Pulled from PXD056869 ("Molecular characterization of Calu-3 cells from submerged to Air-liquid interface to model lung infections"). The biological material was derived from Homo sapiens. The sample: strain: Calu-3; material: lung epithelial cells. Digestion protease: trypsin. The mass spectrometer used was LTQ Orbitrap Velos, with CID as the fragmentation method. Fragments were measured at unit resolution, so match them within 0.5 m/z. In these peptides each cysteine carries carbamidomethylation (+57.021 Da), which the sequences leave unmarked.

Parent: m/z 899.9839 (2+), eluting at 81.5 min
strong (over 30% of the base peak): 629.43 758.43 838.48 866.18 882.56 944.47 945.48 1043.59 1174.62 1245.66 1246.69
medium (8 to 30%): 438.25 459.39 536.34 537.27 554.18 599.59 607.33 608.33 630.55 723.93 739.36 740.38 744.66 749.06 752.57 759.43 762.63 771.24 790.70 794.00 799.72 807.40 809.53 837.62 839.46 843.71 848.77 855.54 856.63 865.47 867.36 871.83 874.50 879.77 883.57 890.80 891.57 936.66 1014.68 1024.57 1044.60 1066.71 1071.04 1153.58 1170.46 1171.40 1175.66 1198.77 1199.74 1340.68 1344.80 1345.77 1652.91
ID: NSGPVVAMVWEGLNVVK
Posterior probability: 99%
Mods: none
Chemical formula: C81H131N21O23S
Share of listed intensity explained: 61%
Bonds covered: 10 of 16
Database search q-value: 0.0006
Measured neutral mass: 1797.953 Da
Termini: one end was not made by the enzyme
Annotated peaks: y(11) 1245.66, y(8) 944.47, y(11) isotope 1246.69, y(8) isotope 945.48, y(7) 758.43, y(10) 1174.62, y(6) 629.43, y(9) 1043.59, b(9) 855.54, b(6) 554.18, y(10) isotope 1175.66, y(12) 1344.80, y(4) 459.39, y(9) isotope 1044.60, b(6)-17 537.27, y(12) isotope 1345.77, b(11) 1170.46, b(7)-17 608.33, y(7) isotope 759.43, b(8)-17 739.36, y(15)^2+ 799.72, b(16) 1652.91, b(9) isotope 856.63, b(11)-17 1153.58, b(6)-18 536.34, b(13) 1340.68, y(6) isotope 630.55, b(7)-18 607.33, b(10)-17 1024.57, b(5)-17 438.25